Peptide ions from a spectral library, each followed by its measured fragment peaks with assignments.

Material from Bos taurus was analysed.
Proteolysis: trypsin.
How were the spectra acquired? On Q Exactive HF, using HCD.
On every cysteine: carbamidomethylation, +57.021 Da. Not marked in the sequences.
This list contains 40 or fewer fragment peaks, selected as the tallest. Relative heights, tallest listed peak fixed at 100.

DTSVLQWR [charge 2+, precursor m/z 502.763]
144.065 / 13
147.113 / 33
149.045 / 20
159.092 / 13 <Imm-W>
175.119 / 17 <y1>
181.096 / 15
185.165 / 29
189.087 / 33 <a2>
199.072 / 18 <b2-H2O>
203.139 / 16
209.092 / 17
213.160 / 22
217.082 / 16 <b2>
260.197 / 11
268.093 / 24
281.051 / 11
286.103 / 30 <b3-H2O>
299.061 / 58
304.002 / 31
344.975 / 15
359.027 / 14
361.198 / 18 <y2>
384.200 / 18
415.036 / 25
441.249 / 20
467.709 / 17
468.206 / 18
489.257 / 32 <y3>
499.291 / 15
516.321 / 11
567.258 / 13
567.751 / 44
602.342 / 100 <y4>
629.392 / 12
630.394 / 14
677.376 / 20
689.020 / 13
701.403 / 22 <y5>
777.471 / 34
788.441 / 63 <y6>
Confidence in the match: firm, 99%

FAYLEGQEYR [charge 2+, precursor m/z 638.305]
147.112 / 37
173.128 / 36
175.119 / 28 <y1>
187.107 / 64
191.118 / 29 <a2>
201.123 / 62
215.102 / 35
215.139 / 21
216.217 / 100
216.238 / 19
219.112 / 36 <b2>
229.117 / 28
246.181 / 27
249.160 / 32
303.978 / 30
337.153 / 19
382.175 / 31 <b3>
590.282 / 21
629.805 / 43
652.303 / 74 <y5>
687.365 / 54
703.357 / 25
781.344 / 93 <y6>
801.407 / 29
804.405 / 31
818.459 / 18
873.385 / 23
874.392 / 31
894.424 / 62 <y7>
916.385 / 19
990.511 / 26
1005.502 / 21
1033.537 / 20
1034.524 / 18
1046.540 / 21
1057.485 / 44 <y8>
1061.551 / 29
1074.479 / 26
1128.533 / 24 <y9>
1163.572 / 20
Confidence in the match: firm, 99%

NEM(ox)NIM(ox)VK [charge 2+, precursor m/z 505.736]
141.102 / 12
141.471 / 9
147.113 / 41 <y1>
149.044 / 17
149.472 / 9
173.128 / 50
175.119 / 16
195.077 / 11
201.122 / 17
216.097 / 15 <a2>
216.775 / 12
216.800 / 100
241.773 / 12
244.094 / 16 <b2>
301.061 / 31
302.592 / 13
303.979 / 26
361.026 / 10
393.215 / 27 <y3>
397.220 / 24
397.712 / 17
418.991 / 18
496.753 / 18
620.339 / 24 <y5>
653.313 / 13
683.384 / 15
703.381 / 23 <y6-CH4SO>
732.319 / 10
767.372 / 24 <y6>
768.340 / 41
769.353 / 19
794.411 / 13
811.441 / 24
842.405 / 24
881.424 / 20
906.409 / 27
Confidence in the match: firm, 98%

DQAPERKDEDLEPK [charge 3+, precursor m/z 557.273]
147.112 / 11 <y1>
183.149 / 10
184.072 / 5
209.056 / 8
211.144 / 7
216.468 / 38
226.082 / 15 <b2-H2O>
226.155 / 20 <y2-H2O>
227.066 / 19 <b2-NH3>
244.093 / 87 <b2>
244.165 / 100 <y2>
270.107 / 5
303.966 / 6
304.004 / 10
315.130 / 13 <b3>
486.294 / 12 <y4>
508.247 / 5
512.925 / 6
513.255 / 10
513.589 / 13
545.596 / 4
565.297 / 5 <y9²⁺>
565.796 / 7 <y9²⁺ iso1>
592.769 / 4 <b10²⁺>
626.325 / 6 <int. PERKD>
674.316 / 7
678.221 / 6
678.344 / 73 <y11²⁺>
705.343 / 5 <y12-NH3²⁺>
713.862 / 68 <y12²⁺>
730.370 / 6 <y6>
744.349 / 4
774.366 / 4
870.398 / 7
903.412 / 13
941.438 / 6
1112.526 / 28
1183.563 / 15
1184.560 / 16
1414.971 / 4
Confidence in the match: firm, 99%